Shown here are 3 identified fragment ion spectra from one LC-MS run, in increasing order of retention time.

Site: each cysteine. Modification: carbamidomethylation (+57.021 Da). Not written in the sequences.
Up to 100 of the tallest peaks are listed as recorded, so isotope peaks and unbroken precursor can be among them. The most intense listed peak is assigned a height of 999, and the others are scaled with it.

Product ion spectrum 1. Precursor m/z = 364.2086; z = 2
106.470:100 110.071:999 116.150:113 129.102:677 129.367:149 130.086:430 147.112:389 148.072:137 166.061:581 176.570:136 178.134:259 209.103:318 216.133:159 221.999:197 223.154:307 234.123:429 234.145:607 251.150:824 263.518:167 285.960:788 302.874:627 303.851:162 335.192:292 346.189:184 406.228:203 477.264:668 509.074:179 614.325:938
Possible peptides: {"LHAATSK": "confident, 99%"}
Molecular formula: C31H54N10O10 | Theoretical neutral mass: 726.4024 Da
Fragment ions:
- immonium H, 110.071
- y(1)-H2O, 129.102
- y(1)-NH3, 130.086
- y(1), 147.112
- int. HA, 209.103
- y(2)-H2O, 216.133
- a(2), 223.154
- y(2), 234.145
- b(2), 251.150
- y(3), 335.192
- y(4), 406.228
- y(5), 477.264
- y(6), 614.325

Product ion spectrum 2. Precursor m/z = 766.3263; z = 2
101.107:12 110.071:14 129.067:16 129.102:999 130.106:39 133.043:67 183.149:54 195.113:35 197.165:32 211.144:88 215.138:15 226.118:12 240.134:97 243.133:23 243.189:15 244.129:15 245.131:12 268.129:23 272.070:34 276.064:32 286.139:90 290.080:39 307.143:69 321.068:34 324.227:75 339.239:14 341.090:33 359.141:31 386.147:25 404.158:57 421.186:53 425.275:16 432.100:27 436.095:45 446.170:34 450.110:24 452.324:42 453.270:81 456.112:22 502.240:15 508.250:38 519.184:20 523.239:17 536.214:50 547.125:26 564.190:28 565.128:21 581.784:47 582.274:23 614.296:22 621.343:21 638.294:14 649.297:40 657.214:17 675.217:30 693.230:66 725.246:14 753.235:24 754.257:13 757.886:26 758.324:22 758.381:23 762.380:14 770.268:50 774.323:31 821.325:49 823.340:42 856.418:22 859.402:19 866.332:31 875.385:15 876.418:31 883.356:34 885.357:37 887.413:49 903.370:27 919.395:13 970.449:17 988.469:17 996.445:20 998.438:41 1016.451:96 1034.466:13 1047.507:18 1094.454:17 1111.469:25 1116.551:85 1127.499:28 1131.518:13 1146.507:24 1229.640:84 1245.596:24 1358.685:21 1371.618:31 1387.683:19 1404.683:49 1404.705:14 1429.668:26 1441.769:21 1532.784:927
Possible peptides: {"CPTCHNIIDNCK": "probable, 90%"}
Molecular formula: C60H98N20O21S3 | Theoretical neutral mass: 1530.6378 Da
Fragment ions:
- immonium K, 101.107
- immonium H, 110.071
- y(1)-H2O, 129.102
- y(1)-H2O 13C, 130.106
- a(1), 133.043
- y(2), 307.143
- b(3), 359.141
- y(3)-NH3, 404.158
- y(3), 421.186
- y(4)-NH3, 519.184
- y(4), 536.214
- y(5), 649.297
- b(6)-NH3, 753.235
- y(6), 762.380
- b(6), 770.268
- y(7)-NH3, 859.402
- b(7)-NH3, 866.332
- y(7), 876.418
- b(7), 883.356
- b(8), 996.445
- b(9)-NH3, 1094.454
- b(9), 1111.469
- y(11), 1371.618

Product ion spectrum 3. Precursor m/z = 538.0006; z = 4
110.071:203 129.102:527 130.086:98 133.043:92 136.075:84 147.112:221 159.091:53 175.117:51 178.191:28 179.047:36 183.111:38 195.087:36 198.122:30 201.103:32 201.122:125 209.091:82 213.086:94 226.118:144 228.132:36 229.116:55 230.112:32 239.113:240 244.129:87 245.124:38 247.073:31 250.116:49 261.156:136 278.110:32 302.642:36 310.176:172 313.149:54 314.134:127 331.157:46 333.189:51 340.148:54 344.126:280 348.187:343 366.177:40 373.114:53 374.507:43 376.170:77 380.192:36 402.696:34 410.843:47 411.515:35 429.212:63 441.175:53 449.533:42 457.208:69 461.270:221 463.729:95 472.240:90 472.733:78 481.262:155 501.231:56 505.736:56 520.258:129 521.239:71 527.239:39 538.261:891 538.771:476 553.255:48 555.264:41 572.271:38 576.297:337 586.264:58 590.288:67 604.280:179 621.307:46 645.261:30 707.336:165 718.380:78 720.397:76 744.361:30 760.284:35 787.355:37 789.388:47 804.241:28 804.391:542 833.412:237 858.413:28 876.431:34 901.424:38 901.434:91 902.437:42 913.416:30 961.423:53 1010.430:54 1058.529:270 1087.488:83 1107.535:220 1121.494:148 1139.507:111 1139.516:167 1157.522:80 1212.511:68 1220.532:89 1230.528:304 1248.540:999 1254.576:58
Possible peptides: {"HTHIDKPDCSGPPMDISNK": "confident, 99%"}
Molecular formula: C89H141N27O31S2 | Theoretical neutral mass: 2147.9728 Da
Fragment ions:
- immonium H, 110.071
- y(1)-H2O, 129.102
- y(1)-NH3, 130.086
- immonium C(cam), 133.043
- y(1), 147.112
- int. IS-H2O, 183.111
- int. IS, 201.122
- int. PD, 213.086
- int. ID, 229.116
- b(2), 239.113
- y(2)-NH3, 244.129
- int. MD, 247.073
- y(2), 261.156
- b(5)++, 302.642
- y(3)-NH3, 331.157
- int. PMD, 344.126
- y(3), 348.187
- int. HID, 366.177
- int. PDC, 373.114
- b(3), 376.170
- y(7)++, 402.696
- int. PMDI, 457.208
- y(4), 461.270
- b(8)-H2O++, 463.729
- b(8)++, 472.733
- y(5), 576.297
- b(5)-H2O, 586.264
- b(5), 604.280
- y(6), 707.336
- b(14)++, 787.355
- y(7), 804.391
- y(8), 901.434
- y(8) 13C, 902.437
- b(11)-H2O, 1230.528
- b(11), 1248.540

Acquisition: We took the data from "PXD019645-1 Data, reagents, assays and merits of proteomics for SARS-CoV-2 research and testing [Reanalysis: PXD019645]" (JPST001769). Peptides were generated by digestion with trypsin. These spectra were measured on Orbitrap Fusion Lumos.